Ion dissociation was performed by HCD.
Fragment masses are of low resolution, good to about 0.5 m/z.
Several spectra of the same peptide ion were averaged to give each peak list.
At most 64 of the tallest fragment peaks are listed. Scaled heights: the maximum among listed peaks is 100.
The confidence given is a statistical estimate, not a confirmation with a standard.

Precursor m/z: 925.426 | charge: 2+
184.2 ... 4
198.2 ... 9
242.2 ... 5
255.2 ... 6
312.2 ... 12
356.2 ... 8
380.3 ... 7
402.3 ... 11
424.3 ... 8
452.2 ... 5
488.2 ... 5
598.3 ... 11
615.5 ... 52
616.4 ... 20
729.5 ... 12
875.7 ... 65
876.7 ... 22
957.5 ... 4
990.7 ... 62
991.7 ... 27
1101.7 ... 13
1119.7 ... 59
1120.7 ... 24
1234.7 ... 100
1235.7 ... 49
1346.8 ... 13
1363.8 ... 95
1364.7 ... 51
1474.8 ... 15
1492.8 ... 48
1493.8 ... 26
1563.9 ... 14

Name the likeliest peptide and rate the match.
1. GGGDAEEDEDFLDVLLR (prob. 0.99)

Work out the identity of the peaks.
598.3 b(7)-H2O, 615.5 y(5), 875.7 y(7), 876.7 y(7)+i, 957.5 b(10)-H2O, 990.7 y(8), 991.7 y(8)+i, 1101.7 y(9)-H2O, 1119.7 y(9), 1120.7 y(9)+i, 1234.7 y(10), 1235.7 y(10)+i, 1346.8 y(11)-NH3, 1363.8 y(11), 1364.7 y(11)+i, 1474.8 y(12)-H2O, 1492.8 y(12), 1493.8 y(12)+i, 1563.9 y(13)

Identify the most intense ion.
The ion y(10) gives the peak at m/z 1234.7; it corresponds to the last 10 residues (DEDFLDVLLR), charge 1+.

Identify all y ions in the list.
y5, y7, y8, y9, y10, y11, y12 and y13.

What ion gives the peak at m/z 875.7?
What appears at m/z 875.7 is y(7), namely the last 7 residues (FLDVLLR), charge 1+.